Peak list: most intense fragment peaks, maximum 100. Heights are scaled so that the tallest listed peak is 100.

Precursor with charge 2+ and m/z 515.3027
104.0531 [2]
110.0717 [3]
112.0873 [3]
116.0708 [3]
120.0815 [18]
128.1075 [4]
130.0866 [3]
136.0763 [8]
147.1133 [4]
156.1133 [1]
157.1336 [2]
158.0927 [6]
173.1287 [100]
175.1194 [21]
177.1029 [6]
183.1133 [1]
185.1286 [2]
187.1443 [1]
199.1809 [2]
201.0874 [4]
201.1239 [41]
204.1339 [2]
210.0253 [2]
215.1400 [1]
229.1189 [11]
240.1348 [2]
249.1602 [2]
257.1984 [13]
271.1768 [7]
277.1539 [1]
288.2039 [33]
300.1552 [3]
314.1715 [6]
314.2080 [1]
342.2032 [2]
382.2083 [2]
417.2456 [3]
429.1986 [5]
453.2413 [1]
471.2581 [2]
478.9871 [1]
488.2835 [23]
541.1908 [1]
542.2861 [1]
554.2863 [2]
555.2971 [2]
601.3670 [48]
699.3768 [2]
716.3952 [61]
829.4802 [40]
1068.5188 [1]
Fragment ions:
y1	175.1194
y2	288.2039
y3	417.2456
y4	488.2835
y5	601.3670
y6	716.3952
y7	829.4802
b2	201.1239
b3	314.2080
y1-NH3	158.0927
y2-NH3	271.1768
y4-NH3	471.2581
b2-H2O	183.1133
a2	173.1287
internal IA-CO	157.1336
internal IA	185.1286
internal AE	201.0874
internal ID	229.1189
internal DIA	300.1552
internal IAE	314.1715
internal LID	342.2032
internal DIAE	429.1986
Imm-R-NH3	112.0873
Interpretation: SLIDIAELR, probability 99%
Chemical formula: C45H80N12O15
Bonds covered: 7 of 8
Protein match: shikimate dehydrogenase (NADP(+)) (FUT82_02890, A0A0B7H2V4)
Position in protein: 26-34
Precursor neutral mass: 1028.591 Da
Residues the ladder does not order: S1-L2

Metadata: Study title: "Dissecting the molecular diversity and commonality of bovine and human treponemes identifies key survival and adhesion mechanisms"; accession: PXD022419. Conditions of this sample: material: cell pellet. The sample was digested using trypsin. MS/MS acquired on Q Exactive.